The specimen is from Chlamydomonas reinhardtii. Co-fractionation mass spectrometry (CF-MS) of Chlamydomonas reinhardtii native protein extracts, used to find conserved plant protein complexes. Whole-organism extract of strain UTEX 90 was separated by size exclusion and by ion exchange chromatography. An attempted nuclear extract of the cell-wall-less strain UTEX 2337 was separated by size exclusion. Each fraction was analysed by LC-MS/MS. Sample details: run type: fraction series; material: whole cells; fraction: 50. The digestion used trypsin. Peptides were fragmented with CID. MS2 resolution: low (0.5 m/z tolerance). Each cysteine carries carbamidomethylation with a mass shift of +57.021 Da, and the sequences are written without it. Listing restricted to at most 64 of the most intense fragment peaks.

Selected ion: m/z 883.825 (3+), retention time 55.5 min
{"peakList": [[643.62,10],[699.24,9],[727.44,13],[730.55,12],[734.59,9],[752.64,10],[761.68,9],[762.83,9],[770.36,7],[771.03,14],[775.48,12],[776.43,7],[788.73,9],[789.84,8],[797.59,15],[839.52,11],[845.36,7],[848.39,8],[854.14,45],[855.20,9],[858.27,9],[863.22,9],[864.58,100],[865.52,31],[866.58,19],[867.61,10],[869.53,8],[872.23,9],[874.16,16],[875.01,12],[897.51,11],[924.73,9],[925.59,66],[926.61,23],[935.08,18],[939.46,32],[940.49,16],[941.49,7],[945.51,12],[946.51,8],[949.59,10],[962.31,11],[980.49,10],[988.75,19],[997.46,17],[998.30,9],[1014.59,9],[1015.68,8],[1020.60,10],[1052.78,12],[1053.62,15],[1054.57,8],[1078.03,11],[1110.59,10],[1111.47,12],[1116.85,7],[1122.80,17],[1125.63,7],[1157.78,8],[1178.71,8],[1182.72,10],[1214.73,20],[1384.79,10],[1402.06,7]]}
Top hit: LAIEASAAGLGVGSAAGAGSLPAAAVVLER
Probability correct: 90%
Runners-up: nothing close
Theoretical neutral mass: 2648.4497 Da | Cleavages seen: 9 of 29
Peak labels: 925.59 y9; 854.14 b21-18(2+); 926.61 y9 13C; 997.46 y23(2+); 1053.62 b12; 727.44 b8; 897.51 b10; 962.31 y22(2+); 1110.59 b13; 1182.72 y12; 863.22 b21(2+); 734.59 b18(2+); 848.39 y19(2+); 869.53 a10; 1054.57 b12 13C; 1125.63 y11; 770.36 y17(2+)